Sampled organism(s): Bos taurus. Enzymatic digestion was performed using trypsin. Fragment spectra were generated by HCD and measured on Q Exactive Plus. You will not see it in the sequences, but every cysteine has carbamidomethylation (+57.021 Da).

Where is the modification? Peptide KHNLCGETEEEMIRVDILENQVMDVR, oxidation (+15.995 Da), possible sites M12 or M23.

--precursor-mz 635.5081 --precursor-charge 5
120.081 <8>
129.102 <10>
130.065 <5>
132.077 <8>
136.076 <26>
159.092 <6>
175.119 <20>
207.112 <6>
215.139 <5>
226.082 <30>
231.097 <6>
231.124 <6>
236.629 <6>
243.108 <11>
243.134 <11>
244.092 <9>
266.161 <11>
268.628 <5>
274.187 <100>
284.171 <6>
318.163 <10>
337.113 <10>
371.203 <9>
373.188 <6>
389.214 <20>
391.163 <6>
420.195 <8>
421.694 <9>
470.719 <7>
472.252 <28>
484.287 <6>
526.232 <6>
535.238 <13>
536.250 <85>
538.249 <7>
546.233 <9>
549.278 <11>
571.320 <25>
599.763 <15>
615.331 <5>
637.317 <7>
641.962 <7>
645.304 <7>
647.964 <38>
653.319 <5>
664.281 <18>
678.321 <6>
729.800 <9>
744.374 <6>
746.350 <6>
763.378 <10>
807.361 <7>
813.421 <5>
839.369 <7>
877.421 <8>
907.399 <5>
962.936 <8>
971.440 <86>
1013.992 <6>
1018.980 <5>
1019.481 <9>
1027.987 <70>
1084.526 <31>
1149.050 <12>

Modified at M23: KHNLCGETEEEMIRVDILENQVM(ox)DVR. Agreement with y4 at 536.250, b16^2 at 971.440 and b17^2 at 1027.987 is found for M23 but not for M12.

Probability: 0.99
Annotated peaks: 175.119 -> y1, 215.139 -> int LE-CO, 226.082 -> int EN-H2O, 231.097 -> int ET, 236.629 -> y4-CH4SO^2, 243.108 -> int NQ, 243.134 -> int LE, 244.092 -> int EN, 266.161 -> b2, 268.628 -> y4^2, 274.187 -> y2, 318.163 -> y5^2, 371.203 -> y3-H2O, 373.188 -> y6-H2O^2, 389.214 -> y3, 420.195 -> b7^2, 470.719 -> b8^2, 472.252 -> y4-CH4SO, 484.287 -> int IRVD, 526.232 -> b9-H2O^2, 535.238 -> b9^2, 536.250 -> y4, 571.320 -> y5-CH4SO, 599.763 -> b10^2, 647.964 -> b16^3, 653.319 -> b5, 664.281 -> b11^2, 729.800 -> b12^2, 746.350 -> y6-NH3, 763.378 -> y6, 813.421 -> y7-CH4SO, 877.421 -> y7, 962.936 -> b16-NH3^2, 971.440 -> b16^2, 1018.980 -> b17-H2O^2, 1019.481 -> b17-NH3^2, 1027.987 -> b17^2, 1084.526 -> b18^2, 1149.050 -> b19^2